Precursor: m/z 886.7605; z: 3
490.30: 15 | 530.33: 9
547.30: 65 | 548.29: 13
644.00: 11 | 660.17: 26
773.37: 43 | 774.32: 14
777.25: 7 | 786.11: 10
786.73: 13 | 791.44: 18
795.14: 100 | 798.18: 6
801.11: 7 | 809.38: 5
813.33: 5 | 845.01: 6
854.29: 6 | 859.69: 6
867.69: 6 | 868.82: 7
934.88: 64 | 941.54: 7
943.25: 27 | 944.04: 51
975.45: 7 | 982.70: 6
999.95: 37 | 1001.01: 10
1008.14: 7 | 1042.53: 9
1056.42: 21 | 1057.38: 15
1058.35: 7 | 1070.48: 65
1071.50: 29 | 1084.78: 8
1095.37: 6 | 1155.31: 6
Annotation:
  795.14 y12++
  547.30 y3
  1070.48 b10
  934.88 b17++
  773.37 b7
  999.95 b18++
  1071.50 b10 13C
  943.25 y15++
  1056.42 b19++
  791.44 y5
  490.30 y2
  774.32 b7 13C
  548.29 y3 13C
  786.11 y12-H2O++
  530.33 y3-NH3
  1042.53 a10
  941.54 b9
  868.82 b16-H2O++
  1008.14 y16++
  859.69 y13++
Putative IDs:
  IESDAQEPAEPEDDLDIMLGNK[TMT6plex]	fairly confident
PTMs: a TMT 6/10/11-plex tag on K22
Chemical formula: C109[13C]4H181N26[15N]O44S
Bond coverage: 8 of 21
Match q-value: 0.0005
Protein: Eukaryotic translation initiation factor 2 subunit 2 (Eif2s2, Q99L45)
Protein positions: 103-124
Taxon: Mus musculus

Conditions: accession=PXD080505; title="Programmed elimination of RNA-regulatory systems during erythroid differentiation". The study's record names Homo sapiens and Mus musculus. Experimental condition: material: sorted blood reticulocytes; method: TMT multiplexed, SPS-MS3 with FAIMS; fraction: BPRP fraction 04. Proteins were cut into peptides with trypsin. Fragmentation = CID. Low-resolution MS/MS; allow 0.5 m/z on fragment masses.